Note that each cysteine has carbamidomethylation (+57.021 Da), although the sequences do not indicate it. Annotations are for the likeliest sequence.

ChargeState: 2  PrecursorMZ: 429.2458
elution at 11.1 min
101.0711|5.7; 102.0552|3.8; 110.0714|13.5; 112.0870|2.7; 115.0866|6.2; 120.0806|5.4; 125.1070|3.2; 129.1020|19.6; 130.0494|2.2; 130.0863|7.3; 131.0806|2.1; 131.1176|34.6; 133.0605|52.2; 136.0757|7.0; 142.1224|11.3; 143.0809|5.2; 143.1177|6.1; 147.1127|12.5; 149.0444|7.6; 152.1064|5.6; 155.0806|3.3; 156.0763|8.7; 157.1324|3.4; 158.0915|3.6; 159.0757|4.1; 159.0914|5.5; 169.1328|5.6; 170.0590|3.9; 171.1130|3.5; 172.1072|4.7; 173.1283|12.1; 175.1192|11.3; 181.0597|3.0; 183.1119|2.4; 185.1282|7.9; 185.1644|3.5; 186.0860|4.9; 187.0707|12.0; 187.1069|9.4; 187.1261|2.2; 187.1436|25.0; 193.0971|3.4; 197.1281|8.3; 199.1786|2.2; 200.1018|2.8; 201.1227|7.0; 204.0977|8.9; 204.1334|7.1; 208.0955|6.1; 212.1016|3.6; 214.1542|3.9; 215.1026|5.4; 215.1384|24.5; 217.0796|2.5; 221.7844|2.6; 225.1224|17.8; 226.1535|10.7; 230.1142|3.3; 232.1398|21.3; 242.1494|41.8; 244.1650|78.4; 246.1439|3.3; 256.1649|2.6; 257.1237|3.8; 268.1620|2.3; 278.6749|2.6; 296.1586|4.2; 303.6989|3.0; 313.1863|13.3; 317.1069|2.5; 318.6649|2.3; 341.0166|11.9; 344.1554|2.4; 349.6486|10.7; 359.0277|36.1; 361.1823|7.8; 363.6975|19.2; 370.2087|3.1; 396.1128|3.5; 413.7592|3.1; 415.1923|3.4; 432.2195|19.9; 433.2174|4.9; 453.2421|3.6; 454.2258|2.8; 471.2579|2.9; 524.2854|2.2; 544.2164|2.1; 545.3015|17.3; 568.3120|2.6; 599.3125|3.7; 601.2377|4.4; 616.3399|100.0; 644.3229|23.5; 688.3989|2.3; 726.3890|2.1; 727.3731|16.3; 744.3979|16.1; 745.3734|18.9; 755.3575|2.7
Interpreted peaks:
| m/z | ion |
|---|---|
| 175.1192 | y1 +R |
| 232.1398 | y2 +G |
| 361.1823 | y3 +E |
| 432.2195 | y4 +A |
| 545.3015 | y5 +L |
| 616.3399 | y6 +A |
| 744.3979 | y7 +Q |
| 242.1494 | b2 +IQ |
| 313.1863 | b3 +A |
| 158.0915 | y1-NH3 |
| 344.1554 | y3-NH3 |
| 415.1923 | y4-NH3 |
| 599.3125 | y6-NH3 |
| 726.3890 | y7-H2O |
| 727.3731 | y7-NH3 |
| 363.6975 | y7-H2O++ |
| 225.1224 | b2-NH3 |
| 296.1586 | b3-NH3 |
| 214.1542 | a2 |
| 256.1649 | int ALA |
| 101.0711 | Q immonium |
| 102.0552 | E immonium |
| 112.0870 | R-NH3 immonium |
Interpretation: IQALAEGR
ID confidence: confident, 99%
Also possible: n/a
Molecular formula: C36H64N12O12; Calculated monoisotopic mass: 856.4767 Da; Mass error: +0.4 ppm; Matched intensity: 34%; Bond coverage: 7 of 7; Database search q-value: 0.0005; Observed mass: 856.477 Da; Order taken from the database: none

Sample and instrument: Organism: Arabidopsis thaliana. Conditions of this sample: material: anthers; time: flower stage 12-15; genotype: wild type; extract: anti-FLAG immunoprecipitation. The proteins underwent trypsin digestion. Measured on LTQ (HCD).